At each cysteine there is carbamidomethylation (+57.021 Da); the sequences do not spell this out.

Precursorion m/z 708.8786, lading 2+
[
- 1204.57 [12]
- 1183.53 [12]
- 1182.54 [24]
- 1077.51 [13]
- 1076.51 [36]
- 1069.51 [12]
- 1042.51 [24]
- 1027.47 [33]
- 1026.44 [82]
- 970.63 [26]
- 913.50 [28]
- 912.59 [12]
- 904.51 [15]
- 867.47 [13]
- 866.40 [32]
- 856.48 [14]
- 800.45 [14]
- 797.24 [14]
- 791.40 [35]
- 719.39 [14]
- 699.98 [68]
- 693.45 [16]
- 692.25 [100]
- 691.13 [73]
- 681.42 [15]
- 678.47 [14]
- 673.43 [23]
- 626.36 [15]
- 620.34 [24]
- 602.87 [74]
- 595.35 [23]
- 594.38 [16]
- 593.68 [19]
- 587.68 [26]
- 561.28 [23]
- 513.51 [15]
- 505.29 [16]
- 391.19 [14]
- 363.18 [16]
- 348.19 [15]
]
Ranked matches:
1. VLQGDLVMNVYR[Label:13C(6)15N(4)] [very high]
Calculated monoisotopic mass: 1415.7470 Da
Precursor error: -3.1 ppm
Bond coverage: 8 of 11
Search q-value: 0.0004
Source protein: Fatty acid synthase (FASN, P49327)
Labelled peaks:
ion	m/z
y2	348.19
y4	561.28
y5	692.25
y6	791.40
y7	904.51
y9	1076.51
y10	1204.57
y10++	602.87
b6	626.36
b8	856.48
b9	970.63
b10	1069.51
precursor-H2O++	699.98
y5 isotope	693.45
y9 isotope	1077.51

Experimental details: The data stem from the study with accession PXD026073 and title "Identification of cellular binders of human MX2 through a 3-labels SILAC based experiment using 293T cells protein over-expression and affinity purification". The biological source of the sample is Homo sapiens. The sample: strain: 293T; material: cell lysate; extract: streptavidin affinity purification. Enzyme: trypsin. What were the spectra measured on? LTQ Orbitrap Velos. Fragment masses are of low resolution, good to about 0.5 m/z.